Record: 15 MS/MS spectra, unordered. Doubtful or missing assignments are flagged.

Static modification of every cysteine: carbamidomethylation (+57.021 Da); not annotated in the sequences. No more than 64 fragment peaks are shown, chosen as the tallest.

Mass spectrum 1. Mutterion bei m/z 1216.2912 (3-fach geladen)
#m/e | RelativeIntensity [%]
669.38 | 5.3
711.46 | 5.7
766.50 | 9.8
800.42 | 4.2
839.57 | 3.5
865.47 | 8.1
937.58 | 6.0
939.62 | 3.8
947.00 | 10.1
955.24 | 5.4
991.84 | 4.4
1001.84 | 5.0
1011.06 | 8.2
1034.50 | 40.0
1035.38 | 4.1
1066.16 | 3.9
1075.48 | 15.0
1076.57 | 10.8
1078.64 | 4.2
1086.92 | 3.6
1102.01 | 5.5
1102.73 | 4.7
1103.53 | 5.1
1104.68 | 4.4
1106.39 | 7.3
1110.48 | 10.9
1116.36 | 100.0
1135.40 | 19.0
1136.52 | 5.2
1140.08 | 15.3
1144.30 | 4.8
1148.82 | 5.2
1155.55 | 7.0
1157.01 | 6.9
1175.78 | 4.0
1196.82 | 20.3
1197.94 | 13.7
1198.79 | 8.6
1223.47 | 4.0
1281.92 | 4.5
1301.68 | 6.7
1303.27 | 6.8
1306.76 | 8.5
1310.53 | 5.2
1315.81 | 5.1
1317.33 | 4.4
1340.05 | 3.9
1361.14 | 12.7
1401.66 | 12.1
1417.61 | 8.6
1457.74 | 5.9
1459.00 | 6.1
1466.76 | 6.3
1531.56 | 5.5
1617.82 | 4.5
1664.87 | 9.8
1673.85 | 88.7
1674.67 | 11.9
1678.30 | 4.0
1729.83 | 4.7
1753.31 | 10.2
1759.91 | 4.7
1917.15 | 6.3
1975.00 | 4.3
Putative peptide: no peptide assigned

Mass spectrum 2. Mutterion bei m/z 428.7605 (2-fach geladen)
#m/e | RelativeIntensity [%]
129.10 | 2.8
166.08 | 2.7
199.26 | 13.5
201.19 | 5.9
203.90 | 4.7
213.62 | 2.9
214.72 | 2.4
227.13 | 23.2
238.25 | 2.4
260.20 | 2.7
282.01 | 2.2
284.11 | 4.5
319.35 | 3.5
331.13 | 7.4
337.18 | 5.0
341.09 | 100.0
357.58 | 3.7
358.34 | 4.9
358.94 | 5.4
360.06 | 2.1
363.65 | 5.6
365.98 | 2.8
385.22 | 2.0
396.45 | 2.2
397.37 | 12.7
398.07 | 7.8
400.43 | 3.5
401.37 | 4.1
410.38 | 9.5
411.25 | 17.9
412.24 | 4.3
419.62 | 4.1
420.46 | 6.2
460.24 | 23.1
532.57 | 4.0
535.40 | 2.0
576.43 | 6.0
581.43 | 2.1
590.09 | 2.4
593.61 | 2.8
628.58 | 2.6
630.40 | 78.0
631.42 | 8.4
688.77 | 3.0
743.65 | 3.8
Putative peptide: LLGIPSEK
Chance of being right: 0.85
Runners-up: none of these - 0.15
Mods: none
Annotation:
129.10  y(1)-18
199.26  a(2)
227.13  b(2)
284.11  b(3)
397.37  b(4)
460.24  y(4)
581.43  b(6)
630.40  y(6)
631.42  y(6) 13C

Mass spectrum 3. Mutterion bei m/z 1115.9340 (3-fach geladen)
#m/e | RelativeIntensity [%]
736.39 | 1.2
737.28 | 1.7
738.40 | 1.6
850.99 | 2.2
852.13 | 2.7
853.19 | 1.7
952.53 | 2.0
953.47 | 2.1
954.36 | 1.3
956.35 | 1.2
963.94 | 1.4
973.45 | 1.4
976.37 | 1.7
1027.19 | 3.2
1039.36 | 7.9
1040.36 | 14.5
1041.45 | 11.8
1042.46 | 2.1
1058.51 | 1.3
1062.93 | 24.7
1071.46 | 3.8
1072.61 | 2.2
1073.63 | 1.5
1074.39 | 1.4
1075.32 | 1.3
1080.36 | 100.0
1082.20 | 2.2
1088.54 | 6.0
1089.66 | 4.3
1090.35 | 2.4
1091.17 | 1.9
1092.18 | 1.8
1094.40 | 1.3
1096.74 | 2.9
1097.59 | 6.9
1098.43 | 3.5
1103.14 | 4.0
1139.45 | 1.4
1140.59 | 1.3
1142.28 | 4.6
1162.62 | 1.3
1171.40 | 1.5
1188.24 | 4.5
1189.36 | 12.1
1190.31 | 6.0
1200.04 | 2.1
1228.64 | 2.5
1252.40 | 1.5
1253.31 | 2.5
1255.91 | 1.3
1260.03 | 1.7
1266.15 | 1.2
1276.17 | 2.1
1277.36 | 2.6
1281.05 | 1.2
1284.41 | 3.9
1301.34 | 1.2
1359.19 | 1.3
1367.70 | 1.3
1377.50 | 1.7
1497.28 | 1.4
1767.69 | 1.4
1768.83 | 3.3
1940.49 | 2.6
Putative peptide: none found

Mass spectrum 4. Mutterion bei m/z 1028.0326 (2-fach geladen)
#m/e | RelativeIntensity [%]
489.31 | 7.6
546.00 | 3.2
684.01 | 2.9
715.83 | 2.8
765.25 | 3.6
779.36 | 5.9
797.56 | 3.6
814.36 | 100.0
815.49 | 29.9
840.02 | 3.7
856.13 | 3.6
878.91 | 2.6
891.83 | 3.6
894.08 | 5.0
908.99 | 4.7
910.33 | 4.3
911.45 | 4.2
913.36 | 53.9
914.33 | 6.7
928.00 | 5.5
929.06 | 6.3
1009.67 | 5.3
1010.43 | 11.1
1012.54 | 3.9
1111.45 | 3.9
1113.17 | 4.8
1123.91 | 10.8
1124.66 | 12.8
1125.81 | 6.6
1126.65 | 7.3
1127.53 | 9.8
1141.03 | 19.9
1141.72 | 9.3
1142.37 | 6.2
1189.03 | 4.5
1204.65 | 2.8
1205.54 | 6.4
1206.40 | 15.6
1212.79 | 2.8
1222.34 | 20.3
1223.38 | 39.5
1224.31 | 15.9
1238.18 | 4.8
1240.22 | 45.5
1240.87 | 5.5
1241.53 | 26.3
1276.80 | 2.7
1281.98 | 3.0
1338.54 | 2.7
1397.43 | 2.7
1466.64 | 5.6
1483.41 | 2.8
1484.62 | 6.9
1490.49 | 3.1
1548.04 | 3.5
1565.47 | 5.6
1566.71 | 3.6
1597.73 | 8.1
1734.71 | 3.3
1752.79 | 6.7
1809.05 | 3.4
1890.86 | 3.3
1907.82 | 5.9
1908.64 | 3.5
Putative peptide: no confident match

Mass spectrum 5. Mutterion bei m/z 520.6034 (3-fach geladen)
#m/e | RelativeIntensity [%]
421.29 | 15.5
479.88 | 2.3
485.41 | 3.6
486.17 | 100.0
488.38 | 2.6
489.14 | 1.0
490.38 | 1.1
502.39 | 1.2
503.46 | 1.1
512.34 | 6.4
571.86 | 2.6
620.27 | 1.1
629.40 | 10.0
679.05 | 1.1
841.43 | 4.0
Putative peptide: unassigned

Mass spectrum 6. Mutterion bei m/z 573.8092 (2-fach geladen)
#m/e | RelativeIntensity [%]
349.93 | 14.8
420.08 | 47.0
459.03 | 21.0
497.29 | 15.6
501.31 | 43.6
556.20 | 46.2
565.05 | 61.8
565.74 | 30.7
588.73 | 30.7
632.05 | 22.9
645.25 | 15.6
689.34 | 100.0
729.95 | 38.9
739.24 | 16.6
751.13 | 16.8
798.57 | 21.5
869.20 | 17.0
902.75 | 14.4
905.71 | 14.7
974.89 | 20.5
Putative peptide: no confident match

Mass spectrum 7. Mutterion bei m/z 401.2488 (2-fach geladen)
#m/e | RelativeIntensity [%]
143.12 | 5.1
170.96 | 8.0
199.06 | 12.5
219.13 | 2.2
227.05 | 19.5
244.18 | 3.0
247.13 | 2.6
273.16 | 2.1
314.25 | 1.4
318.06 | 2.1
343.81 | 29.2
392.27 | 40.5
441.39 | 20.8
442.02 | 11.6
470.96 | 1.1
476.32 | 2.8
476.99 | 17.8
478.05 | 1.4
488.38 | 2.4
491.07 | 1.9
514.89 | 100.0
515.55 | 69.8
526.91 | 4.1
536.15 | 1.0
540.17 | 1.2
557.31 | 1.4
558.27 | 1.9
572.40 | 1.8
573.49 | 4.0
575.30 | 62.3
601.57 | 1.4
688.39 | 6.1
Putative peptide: ILSMIPK
Chance of being right: 0.65
Runners-up: none of these - 0.35
Annotation:
199.06  a(2)
227.05  b(2) or y(2)-17
244.18  y(2)
392.27  precursor-18(2+)
488.38  y(4)
557.31  y(5)-18
575.30  y(5)
688.39  y(6)

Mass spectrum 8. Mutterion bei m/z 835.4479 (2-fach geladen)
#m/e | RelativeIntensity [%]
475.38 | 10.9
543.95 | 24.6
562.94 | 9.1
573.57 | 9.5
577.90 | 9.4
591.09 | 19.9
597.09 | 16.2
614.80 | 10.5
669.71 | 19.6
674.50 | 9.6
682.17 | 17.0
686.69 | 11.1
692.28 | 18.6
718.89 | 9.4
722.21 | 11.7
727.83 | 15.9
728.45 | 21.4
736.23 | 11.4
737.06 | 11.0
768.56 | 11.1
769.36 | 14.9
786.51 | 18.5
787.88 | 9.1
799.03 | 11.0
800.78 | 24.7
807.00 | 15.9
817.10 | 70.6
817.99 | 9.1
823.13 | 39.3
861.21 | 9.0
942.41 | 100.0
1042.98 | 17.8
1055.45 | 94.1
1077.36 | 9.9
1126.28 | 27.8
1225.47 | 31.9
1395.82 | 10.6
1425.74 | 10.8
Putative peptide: unassigned

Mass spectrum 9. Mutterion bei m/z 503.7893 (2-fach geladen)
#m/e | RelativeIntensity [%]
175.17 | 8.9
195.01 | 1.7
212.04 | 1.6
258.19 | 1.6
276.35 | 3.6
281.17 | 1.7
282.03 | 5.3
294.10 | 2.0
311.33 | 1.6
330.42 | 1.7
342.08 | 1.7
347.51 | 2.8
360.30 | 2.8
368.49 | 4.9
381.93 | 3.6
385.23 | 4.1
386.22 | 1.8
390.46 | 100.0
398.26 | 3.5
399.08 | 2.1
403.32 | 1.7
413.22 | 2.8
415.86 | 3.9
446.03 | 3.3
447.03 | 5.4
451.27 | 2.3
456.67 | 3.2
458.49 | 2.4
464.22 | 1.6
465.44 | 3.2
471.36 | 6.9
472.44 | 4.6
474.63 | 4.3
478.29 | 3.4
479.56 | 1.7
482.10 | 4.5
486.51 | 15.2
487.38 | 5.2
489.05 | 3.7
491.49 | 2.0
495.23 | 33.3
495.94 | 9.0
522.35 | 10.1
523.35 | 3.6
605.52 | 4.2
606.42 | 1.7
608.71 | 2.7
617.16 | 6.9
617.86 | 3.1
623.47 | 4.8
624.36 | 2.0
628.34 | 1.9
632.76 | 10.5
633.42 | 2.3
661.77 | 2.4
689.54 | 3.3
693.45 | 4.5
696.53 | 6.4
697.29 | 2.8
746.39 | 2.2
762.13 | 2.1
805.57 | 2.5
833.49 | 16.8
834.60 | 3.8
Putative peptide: no confident match

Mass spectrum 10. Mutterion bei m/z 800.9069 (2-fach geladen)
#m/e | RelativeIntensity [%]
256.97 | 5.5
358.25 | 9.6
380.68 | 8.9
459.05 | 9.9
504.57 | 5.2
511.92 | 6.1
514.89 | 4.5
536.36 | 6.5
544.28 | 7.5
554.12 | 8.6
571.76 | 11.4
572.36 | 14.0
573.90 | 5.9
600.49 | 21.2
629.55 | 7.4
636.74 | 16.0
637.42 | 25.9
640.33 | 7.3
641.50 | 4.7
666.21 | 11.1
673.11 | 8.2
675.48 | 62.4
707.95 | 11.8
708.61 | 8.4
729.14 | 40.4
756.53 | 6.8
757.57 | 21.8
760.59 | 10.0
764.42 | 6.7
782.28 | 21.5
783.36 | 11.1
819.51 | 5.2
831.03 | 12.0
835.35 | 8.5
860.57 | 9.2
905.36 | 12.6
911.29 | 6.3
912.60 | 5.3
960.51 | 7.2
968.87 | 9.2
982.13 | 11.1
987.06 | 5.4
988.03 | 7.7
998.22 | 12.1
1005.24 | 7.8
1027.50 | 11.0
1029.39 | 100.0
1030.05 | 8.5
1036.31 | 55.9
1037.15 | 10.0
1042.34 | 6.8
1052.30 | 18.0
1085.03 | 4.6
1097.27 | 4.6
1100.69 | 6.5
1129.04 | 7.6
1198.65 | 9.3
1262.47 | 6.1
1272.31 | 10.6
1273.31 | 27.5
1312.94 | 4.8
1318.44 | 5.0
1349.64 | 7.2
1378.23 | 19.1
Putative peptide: TLDEIPLEADTVER
Chance of being right: 0.90
Runners-up: none found
Mods: none
Annotation:
459.05  b(4)
544.28  a(5)
554.12  b(5)-18
571.76  y(10)(2+)
572.36  b(5)
673.11  y(6)-17
764.42  b(7)-18
782.28  b(7)
783.36  b(7) 13C
911.29  b(8)
1029.39  y(9)
1097.27  b(10)
1198.65  b(11)

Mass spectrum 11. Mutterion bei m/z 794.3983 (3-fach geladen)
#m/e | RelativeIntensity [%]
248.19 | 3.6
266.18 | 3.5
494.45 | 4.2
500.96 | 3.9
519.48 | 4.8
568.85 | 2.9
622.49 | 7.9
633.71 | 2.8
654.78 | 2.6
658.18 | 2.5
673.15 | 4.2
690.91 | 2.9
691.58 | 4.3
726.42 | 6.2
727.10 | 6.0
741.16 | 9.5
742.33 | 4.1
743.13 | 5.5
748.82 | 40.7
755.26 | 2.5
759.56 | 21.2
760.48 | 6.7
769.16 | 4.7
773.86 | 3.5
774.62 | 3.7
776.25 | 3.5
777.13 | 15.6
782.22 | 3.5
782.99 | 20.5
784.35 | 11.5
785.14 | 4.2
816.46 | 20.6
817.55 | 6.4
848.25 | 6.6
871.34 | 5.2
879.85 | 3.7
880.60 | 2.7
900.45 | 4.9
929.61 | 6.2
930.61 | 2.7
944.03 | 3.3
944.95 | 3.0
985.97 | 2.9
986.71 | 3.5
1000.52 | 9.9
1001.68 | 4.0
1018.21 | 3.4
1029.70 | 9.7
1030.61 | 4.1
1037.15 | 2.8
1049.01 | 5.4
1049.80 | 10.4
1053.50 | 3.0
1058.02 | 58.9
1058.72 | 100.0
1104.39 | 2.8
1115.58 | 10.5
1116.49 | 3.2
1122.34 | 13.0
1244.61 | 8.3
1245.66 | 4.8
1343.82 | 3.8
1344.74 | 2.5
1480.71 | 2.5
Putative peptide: unassigned

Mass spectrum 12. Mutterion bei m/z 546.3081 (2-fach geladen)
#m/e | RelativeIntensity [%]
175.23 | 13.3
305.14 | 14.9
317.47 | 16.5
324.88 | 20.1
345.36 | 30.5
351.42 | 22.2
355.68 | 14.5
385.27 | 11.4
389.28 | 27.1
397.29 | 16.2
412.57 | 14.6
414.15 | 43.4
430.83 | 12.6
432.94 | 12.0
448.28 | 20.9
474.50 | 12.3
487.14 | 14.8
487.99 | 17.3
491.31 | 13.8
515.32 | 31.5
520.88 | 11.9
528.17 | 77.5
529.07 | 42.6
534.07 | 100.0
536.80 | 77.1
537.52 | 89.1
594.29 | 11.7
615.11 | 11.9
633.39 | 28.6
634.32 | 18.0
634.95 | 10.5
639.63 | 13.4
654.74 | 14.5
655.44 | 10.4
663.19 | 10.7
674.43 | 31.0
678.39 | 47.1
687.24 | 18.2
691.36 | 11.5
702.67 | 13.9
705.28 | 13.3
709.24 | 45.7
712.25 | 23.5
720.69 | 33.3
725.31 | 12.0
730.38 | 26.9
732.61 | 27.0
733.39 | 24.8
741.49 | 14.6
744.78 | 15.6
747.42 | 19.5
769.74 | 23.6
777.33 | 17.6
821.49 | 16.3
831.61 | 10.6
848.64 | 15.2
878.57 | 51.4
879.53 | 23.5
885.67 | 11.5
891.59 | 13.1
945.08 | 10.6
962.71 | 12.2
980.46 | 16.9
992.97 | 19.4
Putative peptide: LSNVYGITPK
Chance of being right: 0.98
Runners-up: none found
Mods: none
Annotation:
345.36  y(3)
389.28  y(7)(2+)
397.29  b(4)-17
414.15  b(4)
515.32  y(5)
537.52  precursor-18(2+)
678.39  y(6)
730.38  b(7)-17
747.42  b(7)
777.33  y(7)
891.59  y(8)

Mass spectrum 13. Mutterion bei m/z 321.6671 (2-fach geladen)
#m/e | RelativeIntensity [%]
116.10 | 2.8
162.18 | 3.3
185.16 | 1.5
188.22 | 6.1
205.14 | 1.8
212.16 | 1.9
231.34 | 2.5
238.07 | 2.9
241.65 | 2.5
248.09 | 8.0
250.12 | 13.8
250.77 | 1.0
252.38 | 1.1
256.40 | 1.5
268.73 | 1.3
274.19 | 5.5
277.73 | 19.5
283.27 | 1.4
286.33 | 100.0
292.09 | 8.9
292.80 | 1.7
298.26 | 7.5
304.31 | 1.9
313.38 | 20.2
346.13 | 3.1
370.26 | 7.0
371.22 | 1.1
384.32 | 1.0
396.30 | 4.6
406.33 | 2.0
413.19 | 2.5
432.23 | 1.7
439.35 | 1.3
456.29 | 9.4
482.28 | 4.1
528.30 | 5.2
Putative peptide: unidentified

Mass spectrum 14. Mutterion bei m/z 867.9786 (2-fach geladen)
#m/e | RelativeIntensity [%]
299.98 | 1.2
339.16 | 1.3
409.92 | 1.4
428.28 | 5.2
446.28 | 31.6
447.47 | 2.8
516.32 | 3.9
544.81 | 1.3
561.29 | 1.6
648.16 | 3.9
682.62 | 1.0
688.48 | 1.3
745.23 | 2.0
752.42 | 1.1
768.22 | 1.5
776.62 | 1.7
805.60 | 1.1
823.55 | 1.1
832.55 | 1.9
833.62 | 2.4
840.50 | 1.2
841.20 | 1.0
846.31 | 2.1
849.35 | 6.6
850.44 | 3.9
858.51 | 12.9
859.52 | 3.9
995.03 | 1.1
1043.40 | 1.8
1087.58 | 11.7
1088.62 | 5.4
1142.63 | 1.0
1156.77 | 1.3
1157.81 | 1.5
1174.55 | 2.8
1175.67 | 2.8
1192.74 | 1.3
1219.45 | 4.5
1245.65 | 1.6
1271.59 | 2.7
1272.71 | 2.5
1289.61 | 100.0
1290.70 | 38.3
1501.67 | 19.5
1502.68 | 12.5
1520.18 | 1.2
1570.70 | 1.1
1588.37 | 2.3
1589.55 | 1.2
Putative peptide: FVIRPYTPISDPDSK
Chance of being right: 0.99
Runners-up: none found
Mods: none
Annotation:
428.28  y(4)-18
446.28  y(4)
447.47  y(4) 13C
516.32  b(4)
648.16  y(6)
849.35  a(7)
858.51  y(8)
1087.58  b(9)
1088.62  b(9) 13C
1174.55  b(10)
1219.45  y(11)
1271.59  b(11)-18
1289.61  b(11)
1290.70  b(11) 13C
1501.67  b(13)
1502.68  b(13) 13C

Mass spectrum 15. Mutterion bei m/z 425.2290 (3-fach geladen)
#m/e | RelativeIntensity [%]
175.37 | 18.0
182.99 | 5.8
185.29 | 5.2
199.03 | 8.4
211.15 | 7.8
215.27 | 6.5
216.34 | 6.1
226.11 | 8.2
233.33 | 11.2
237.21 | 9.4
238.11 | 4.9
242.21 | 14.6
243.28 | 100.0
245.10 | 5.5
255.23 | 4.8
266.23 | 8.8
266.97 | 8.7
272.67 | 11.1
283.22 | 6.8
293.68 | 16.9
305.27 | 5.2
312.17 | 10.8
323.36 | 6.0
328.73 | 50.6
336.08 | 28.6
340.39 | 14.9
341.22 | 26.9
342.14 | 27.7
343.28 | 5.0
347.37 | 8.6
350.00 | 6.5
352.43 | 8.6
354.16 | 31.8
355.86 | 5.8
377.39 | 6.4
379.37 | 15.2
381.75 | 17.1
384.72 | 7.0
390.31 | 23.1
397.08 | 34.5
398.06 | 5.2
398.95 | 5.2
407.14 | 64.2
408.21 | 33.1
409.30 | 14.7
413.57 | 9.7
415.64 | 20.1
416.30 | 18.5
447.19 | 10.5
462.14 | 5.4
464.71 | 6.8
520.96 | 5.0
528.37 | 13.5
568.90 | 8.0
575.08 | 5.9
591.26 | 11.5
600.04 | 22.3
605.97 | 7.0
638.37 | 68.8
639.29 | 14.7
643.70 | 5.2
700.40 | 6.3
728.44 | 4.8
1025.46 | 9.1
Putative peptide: no reliable match

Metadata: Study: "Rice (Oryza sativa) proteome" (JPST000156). Derived from Oryza sativa. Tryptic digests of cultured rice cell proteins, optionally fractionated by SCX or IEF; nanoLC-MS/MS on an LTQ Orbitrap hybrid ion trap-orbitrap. Proteins were digested with trypsin. Which instrument? LTQ Orbitrap. Low-resolution MS/MS; allow 0.5 m/z on fragment masses.